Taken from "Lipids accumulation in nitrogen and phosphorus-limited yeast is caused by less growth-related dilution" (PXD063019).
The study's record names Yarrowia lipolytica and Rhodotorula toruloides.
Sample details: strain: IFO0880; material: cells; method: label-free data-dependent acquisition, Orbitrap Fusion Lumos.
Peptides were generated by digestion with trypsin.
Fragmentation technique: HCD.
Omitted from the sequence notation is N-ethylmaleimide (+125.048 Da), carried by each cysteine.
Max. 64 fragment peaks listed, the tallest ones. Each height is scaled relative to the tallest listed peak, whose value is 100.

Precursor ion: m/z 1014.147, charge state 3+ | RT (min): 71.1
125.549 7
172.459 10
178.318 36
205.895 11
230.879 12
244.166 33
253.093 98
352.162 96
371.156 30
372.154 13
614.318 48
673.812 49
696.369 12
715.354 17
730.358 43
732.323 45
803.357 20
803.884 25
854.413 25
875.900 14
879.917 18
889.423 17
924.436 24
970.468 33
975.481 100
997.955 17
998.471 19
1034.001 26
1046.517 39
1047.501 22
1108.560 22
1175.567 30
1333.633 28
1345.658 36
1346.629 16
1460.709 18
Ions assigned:
  244.166 y2
  253.093 b2
  352.162 b3
  371.156 internal PGTD
  614.318 y6
  673.812 b13^2+
  715.354 y7
  730.358 b14^2+
  803.884 b15^2+
  854.413 b16^2+
  924.436 b18-H2O^2+
  975.481 y9
  1034.001 y20^2+
  1046.517 y10
  1175.567 y11
  1333.633 y13
  1346.629 b13
Best match: DHVPSLMHGSDGLIFTSAEAPYTPGTDPK - highly likely
Modifications: none; Molecular formula: C134H202N34O45S; Calculated monoisotopic mass: 3039.4284 Da; Explained intensity: 66%; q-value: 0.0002